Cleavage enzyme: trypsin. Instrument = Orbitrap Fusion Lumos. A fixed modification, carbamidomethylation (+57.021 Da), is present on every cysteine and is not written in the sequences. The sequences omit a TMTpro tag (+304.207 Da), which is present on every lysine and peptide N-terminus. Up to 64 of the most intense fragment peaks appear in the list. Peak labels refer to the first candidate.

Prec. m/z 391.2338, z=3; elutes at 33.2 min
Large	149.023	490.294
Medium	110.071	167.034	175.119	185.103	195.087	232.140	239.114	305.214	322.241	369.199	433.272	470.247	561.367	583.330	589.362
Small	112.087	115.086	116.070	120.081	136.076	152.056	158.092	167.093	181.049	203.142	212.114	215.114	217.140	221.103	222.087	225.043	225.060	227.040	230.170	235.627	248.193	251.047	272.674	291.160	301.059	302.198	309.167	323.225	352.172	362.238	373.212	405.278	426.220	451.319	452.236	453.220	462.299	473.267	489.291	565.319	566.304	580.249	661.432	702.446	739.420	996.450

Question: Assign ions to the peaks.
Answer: [(175.12, "y1"), (232.14, "y2"), (369.20, "y3"), (185.10, "y3++"), (470.25, "y4"), (235.63, "y4++"), (583.33, "y5"), (739.42, "y7"), (433.27, "b1"), (490.29, "b2"), (589.36, "b3"), (702.45, "b4"), (158.09, "y1-NH3"), (215.11, "y2-NH3"), (352.17, "y3-NH3"), (452.24, "y4-H2O"), (453.22, "y4-NH3"), (565.32, "y5-H2O"), (566.30, "y5-NH3"), (473.27, "b2-NH3"), (405.28, "a1"), (462.30, "a2"), (561.37, "a3"), (167.09, "internal-HG-CO"), (195.09, "internal-HG"), (221.10, "internal-TH-H2O"), (239.11, "internal-TH"), (110.07, "imm. H"), (112.09, "imm. R-NH3"), (305.21, "intact tag")]

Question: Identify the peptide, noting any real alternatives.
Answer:
1. QGVLTHGR [99%]

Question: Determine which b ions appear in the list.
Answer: b1, b2, b3 and b4.

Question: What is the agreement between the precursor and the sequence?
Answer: The mass error is +0.1 ppm, as the calculated m/z is 391.2337.

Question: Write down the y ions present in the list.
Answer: y1, y2, y3, y4, y5 and y7.

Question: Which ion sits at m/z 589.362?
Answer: Peak m/z 589.362 -> b3: the first 3 residues (QGV), charge 1+.